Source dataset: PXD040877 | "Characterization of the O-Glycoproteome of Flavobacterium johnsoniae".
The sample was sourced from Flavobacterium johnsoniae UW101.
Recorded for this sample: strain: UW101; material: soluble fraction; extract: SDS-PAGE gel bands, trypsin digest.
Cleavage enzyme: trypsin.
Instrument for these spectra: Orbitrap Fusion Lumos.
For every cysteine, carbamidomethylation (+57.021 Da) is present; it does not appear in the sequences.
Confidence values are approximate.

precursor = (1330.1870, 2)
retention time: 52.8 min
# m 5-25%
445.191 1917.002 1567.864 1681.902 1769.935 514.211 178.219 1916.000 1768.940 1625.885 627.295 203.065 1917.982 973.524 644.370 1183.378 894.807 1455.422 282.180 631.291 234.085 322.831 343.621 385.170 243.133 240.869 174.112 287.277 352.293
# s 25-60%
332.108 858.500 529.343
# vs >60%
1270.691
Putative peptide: SDEIVSIFSGGPSIPVTDLTDVLNR[Dimethyl] [85%]
Mods: dimethylation on R25 | Calculated monoisotopic mass: 2658.3752 Da | Error: -5.9 ppm | Bonds covered: 13 of 24 | Taxon: Flavobacterium johnsoniae | Observed mass: 2658.359 Da
Fragment matches: 529.343 (y4), 644.370 (y5), 858.500 (y7), 973.524 (y8), 1270.691 (y11), 1567.864 (y14), 1681.902 (y16), 1768.940 (y17), 1916.000 (y18), 203.065 (b2), 332.108 (b3), 445.191 (b4), 631.291 (b6), 243.133 (int(EI)), 1769.935 (y17 isotope), 1917.002 (y18 isotope)